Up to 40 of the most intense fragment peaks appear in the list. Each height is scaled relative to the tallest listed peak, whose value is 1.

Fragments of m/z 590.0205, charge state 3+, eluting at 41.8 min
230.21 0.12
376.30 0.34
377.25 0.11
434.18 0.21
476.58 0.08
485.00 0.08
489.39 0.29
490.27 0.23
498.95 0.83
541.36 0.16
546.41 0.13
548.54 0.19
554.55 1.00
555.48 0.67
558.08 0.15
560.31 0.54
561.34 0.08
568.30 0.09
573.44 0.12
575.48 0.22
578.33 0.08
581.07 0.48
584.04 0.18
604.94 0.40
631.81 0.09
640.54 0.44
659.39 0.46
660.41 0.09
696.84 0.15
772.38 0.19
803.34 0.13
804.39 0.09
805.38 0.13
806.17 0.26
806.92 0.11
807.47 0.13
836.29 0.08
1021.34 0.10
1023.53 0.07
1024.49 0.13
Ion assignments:
376.30: y1
489.39: y2
560.31: y3
659.39: y4
772.38: y5
434.18: b5 2+
498.95: b6 2+
604.94: b8 2+
640.54: b9 2+
696.84: b10 2+
546.41: b7-H2O 2+
584.04: p-H2O 3+
377.25: y1 isotope
561.34: y3 isotope
660.41: y4 isotope
Candidates, best first:
- [TMT6plex]-NRETHEIVALK[TMT6plex], probability 0.99
Molecular formula: C72[13C]8H136N20[15N]2O22 | Observed mass: 1767.040 Da

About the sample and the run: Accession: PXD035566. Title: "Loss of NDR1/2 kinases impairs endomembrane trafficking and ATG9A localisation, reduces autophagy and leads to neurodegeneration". Source species: Mus musculus. Proteins were digested with trypsin. The spectra come from Orbitrap Eclipse, and fragmentation was by CID. Low-resolution MS/MS; allow 0.5 m/z on fragment masses.